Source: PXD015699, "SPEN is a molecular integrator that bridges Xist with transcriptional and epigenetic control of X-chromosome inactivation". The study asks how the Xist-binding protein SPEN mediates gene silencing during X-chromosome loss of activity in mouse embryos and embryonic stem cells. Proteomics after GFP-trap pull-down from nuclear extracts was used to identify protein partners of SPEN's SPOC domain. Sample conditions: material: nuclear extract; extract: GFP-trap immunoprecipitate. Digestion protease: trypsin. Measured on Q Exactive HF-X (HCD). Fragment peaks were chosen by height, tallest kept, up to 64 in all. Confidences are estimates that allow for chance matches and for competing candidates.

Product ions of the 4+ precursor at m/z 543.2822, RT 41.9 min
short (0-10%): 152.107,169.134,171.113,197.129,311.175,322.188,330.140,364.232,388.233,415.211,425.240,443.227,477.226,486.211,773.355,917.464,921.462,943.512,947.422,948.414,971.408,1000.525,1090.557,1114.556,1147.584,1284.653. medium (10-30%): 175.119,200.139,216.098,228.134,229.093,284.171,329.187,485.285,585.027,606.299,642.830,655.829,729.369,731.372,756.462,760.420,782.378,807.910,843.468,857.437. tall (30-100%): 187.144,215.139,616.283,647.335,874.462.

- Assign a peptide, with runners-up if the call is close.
  LTNNISDKHGFTILNSMHK
Confidence: 0.99

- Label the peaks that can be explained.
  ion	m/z
a2	187.14
b2	215.14
y5	616.28
y6	729.37
y2	284.17
b3	329.19
internal NI-CO	200.14
internal TN	216.10
y14 2+	807.91
internal NN	229.09
y11 2+	642.83
b12-H2O 2+	655.83
internal NI	228.13
b4	443.23
internal TNN	330.14
y10	1147.58
y8	943.51
b2-H2O	197.13
y3	415.21
y16 2+	921.46
b3-H2O	311.18
y11	1284.65
y9	1090.56